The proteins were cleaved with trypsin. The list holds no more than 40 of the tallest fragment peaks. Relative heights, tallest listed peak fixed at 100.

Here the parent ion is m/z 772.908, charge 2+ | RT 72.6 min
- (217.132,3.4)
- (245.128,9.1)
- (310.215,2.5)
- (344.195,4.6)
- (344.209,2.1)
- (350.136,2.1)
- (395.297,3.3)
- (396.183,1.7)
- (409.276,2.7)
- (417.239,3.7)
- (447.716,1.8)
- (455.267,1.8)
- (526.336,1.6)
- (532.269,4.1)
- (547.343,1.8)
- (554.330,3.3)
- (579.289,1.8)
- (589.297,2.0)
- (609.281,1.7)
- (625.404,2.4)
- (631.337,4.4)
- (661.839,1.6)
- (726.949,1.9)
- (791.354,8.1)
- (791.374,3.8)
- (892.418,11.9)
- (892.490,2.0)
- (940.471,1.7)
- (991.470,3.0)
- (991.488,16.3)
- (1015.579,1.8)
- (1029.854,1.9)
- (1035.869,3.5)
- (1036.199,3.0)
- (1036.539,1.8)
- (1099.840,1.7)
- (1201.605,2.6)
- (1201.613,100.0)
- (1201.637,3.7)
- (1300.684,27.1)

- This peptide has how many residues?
  13 residues long.

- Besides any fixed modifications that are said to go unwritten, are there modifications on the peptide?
  Yes. Mods: carbamidomethylation on C8.

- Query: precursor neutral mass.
  The value is 1543.801 Da, the product of (m/z − 1.00728) and 2.

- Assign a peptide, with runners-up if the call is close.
  IMVPLVTC[+57.0215]VDELR
Probability correct: 0.99

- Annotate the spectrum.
  * 417.239 = y3
* 532.269 = y4
* 631.337 = y5
* 791.374 = y6
* 396.183 = y6 2+
* 892.418 = y7
* 991.488 = y8
* 1201.613 = y10
* 1300.684 = y11
* 245.128 = b2
* 344.195 = b3
* 554.330 = b5
* 217.132 = a2
* 526.336 = a5
* 409.276 = int(VPLV)